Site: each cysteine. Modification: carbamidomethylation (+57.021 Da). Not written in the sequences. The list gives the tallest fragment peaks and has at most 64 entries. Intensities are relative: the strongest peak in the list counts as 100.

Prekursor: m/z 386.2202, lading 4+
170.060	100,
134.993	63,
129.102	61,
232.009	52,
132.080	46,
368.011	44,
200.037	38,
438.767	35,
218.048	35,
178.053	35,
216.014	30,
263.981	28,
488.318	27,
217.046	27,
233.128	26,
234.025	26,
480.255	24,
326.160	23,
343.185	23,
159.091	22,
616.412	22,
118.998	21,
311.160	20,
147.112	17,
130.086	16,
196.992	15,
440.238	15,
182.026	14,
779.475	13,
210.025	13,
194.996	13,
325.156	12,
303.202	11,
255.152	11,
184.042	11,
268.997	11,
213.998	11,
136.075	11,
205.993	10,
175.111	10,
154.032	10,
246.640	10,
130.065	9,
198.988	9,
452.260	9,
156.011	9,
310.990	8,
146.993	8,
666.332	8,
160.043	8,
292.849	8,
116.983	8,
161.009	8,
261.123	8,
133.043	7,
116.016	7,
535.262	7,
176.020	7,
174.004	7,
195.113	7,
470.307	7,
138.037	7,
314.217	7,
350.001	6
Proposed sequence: WRPPEPYKGKGVK
Estimated confidence: 99%
PTMs: none
Chemical formula: C73H112N20O17
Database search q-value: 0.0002
Precursor neutral mass: 1540.852 Da
Order taken from the database: W1-R2, P4-E5, G9-K10, G11-V12
Peak annotations:
y1: 147.112
y3: 303.202
y5: 488.318
y6: 616.412
y7: 779.475
y8²⁺: 438.767
y8³⁺: 292.849
b2: 343.185
b3: 440.238
b5: 666.332
y1-H2O: 129.102
y1-NH3: 130.086
b2-NH3: 326.160
b5-NH3²⁺: 325.156
int KGK: 314.217
int RPPE: 480.255
Imm-Y: 136.075
Imm-W: 159.091

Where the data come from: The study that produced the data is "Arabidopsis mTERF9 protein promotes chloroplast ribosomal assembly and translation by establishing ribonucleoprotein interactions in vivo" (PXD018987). Organism of origin: Arabidopsis thaliana. Digested with trypsin. The mass spectrometer used for acquisition was Q Exactive.